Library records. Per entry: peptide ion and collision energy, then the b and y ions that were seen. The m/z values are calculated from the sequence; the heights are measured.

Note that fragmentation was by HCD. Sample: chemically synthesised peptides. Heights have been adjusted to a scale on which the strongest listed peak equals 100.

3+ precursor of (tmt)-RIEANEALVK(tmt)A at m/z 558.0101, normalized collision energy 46
picco 193.6393 int. 12 [b1^2]
picco 314.7026 int. 33 [b3^2]
picco 350.2212 int. 6 [b4^2]
picco 386.2713 int. 31 [b1]
picco 407.2426 int. 41 [b5^2]
picco 447.3128 int. 100 [y2]
picco 471.7639 int. 81 [b6^2]
picco 499.3554 int. 2 [b2]
picco 507.2825 int. 47 [b7^2]
picco 546.3813 int. 67 [y3]
picco 563.8245 int. 6 [b8^2]
picco 628.3979 int. 20 [b3]
picco 659.4653 int. 29 [y4]
picco 699.4351 int. 12 [b4]
picco 730.5024 int. 14 [y5]
picco 813.4780 int. 31 [b5]
picco 859.5450 int. 2 [y6]
picco 942.5206 int. 53 [b6]
picco 1013.5577 int. 26 [b7]
picco 1044.6251 int. 1 [y8]
picco 1126.6418 int. 11 [b8]
picco 1225.7102 int. 2 [b9]

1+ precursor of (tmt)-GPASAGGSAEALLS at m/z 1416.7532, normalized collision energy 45
picco 287.1917 int. 100 [b1]
picco 384.2444 int. 25 [b2]
picco 455.2816 int. 60 [b3]
picco 542.3136 int. 64 [b4]
picco 613.3507 int. 21 [b5]
picco 670.3721 int. 14 [b6]
picco 727.3936 int. 22 [b7]
picco 814.4257 int. 22 [b8]
picco 885.4628 int. 10 [b9]
picco 1014.5054 int. 8 [b10]

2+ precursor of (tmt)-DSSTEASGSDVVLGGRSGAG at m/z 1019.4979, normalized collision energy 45
picco 147.0764 int. 8 [y2]
picco 204.0979 int. 4 [y3]
picco 291.1299 int. 7 [y4]
picco 345.1971 int. 100 [b1]
picco 432.2292 int. 37 [b2]
picco 447.2310 int. 7 [y5]
picco 504.2525 int. 10 [y6]
picco 519.2612 int. 33 [b3]
picco 561.2739 int. 17 [y7]
picco 620.3089 int. 26 [b4]
picco 674.3580 int. 11 [y8]
picco 749.3515 int. 53 [b5]
picco 773.4265 int. 8 [y9]
picco 820.3886 int. 22 [b6]
picco 872.4948 int. 35 [y10]
picco 907.4206 int. 8 [b7]
picco 964.4421 int. 4 [b8]
picco 987.5218 int. 2 [y11]
picco 1051.4741 int. 2 [b9]
picco 1131.5753 int. 3 [y13]
picco 1166.5011 int. 28 [b10]
picco 1218.6073 int. 3 [y14]
picco 1265.5695 int. 3 [b11]
picco 1289.6444 int. 5 [y15]
picco 1418.6870 int. 1 [y16]
picco 1606.7667 int. 2 [y18]
picco 1693.7987 int. 2 [y19]

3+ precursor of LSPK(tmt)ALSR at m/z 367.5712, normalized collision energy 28
picco 175.1190 int. 16 [y1]
picco 201.1234 int. 10 [b2]
picco 262.1510 int. 9 [y2]
picco 375.2350 int. 9 [y3]
picco 402.2687 int. 38 [y5^2]
picco 446.2722 int. 33 [y4]
picco 450.7950 int. 100 [y6^2]
picco 494.3111 int. 21 [y7^2]
picco 726.4711 int. 3 [b5]

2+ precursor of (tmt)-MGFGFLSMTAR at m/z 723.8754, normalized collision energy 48
picco 175.1190 int. 100 [y1]
picco 246.1561 int. 21 [y2]
picco 347.2037 int. 8 [y3]
picco 361.2107 int. 39 [b1]
picco 418.2321 int. 37 [b2]
picco 478.2442 int. 7 [y4]
picco 565.3006 int. 39 [b3]
picco 622.3220 int. 98 [b4]
picco 678.3604 int. 4 [y6]
picco 769.3904 int. 82 [b5]
picco 825.4287 int. 4 [y7]
picco 882.4502 int. 27 [y8]
picco 969.5065 int. 13 [b7]
picco 1086.5400 int. 11 [y10]